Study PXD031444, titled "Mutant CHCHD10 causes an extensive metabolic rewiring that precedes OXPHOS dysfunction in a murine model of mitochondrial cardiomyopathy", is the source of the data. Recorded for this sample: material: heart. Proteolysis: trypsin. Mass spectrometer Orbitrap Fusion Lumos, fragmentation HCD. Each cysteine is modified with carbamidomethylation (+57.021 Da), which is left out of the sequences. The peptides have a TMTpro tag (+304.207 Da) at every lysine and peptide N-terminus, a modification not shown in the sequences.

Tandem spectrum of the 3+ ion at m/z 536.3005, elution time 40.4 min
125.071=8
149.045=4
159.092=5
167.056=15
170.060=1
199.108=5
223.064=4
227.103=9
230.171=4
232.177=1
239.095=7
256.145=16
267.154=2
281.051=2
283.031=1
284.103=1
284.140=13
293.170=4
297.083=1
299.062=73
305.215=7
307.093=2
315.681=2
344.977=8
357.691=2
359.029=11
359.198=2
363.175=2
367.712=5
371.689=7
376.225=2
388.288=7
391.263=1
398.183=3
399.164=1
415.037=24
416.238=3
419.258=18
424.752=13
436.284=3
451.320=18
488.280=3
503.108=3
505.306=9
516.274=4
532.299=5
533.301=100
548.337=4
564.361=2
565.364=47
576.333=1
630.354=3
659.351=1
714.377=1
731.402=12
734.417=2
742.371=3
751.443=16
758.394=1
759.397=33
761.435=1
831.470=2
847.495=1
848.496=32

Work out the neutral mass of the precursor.
By the relation M = (m/z − 1.00728) × 3, M is 1605.880 Da.

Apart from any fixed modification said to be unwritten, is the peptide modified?
No modification to report.

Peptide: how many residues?
8 amino acid residues.

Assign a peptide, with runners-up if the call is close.
  NNPEPWNK (confidence 99%)

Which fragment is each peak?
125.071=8 [unknown]
149.045=4 [unknown]
159.092=5 [Imm-W]
167.056=15 [unknown]
170.060=1 [unknown]
199.108=5 [int PE-CO]
223.064=4 [unknown]
227.103=9 [int PE]
230.171=4 [unknown]
232.177=1 [unknown]
239.095=7 [unknown]
256.145=16 [int PW-CO]
267.154=2 [unknown]
281.051=2 [unknown]
283.031=1 [unknown]
284.103=1 [unknown]
284.140=13 [int PW]
293.170=4 [unknown]
297.083=1 [unknown]
299.062=73 [unknown]
305.215=7 [whole tag]
307.093=2 [unknown]
315.681=2 [unknown]
344.977=8 [unknown]
357.691=2 [unknown]
359.029=11 [unknown]
359.198=2 [unknown]
363.175=2 [unknown]
367.712=5 [y3-NH3(2+)]
371.689=7 [unknown]
376.225=2 [y3(2+)]
388.288=7 [unknown]
391.263=1 [a1]
398.183=3 [int PWN]
399.164=1 [unknown]
415.037=24 [unknown]
416.238=3 [y4-NH3(2+)]
419.258=18 [b1]
424.752=13 [y4(2+)]
436.284=3 [unknown]
451.320=18 [y1]
488.280=3 [unknown]
503.108=3 [unknown]
505.306=9 [a2]
516.274=4 [b2-NH3]
532.299=5 [unknown]
533.301=100 [b2]
548.337=4 [y2-NH3]
564.361=2 [unknown]
565.364=47 [y2]
576.333=1 [unknown]
630.354=3 [b3]
659.351=1 [unknown]
714.377=1 [unknown]
731.402=12 [a4]
734.417=2 [y3-NH3]
742.371=3 [b4-NH3]
751.443=16 [y3]
758.394=1 [unknown]
759.397=33 [b4]
761.435=1 [unknown]
831.470=2 [y4-NH3]
847.495=1 [unknown]
848.496=32 [y4]

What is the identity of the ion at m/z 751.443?
m/z: 751.443 | Ion: y3 | Description: the last 3 residues (WNK), charge 1+

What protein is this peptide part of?
Cytochrome c oxidase subunit NDUFA4 (Ndufa4, Q62425), residues 49 to 56.

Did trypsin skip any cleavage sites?
No missed cleavages.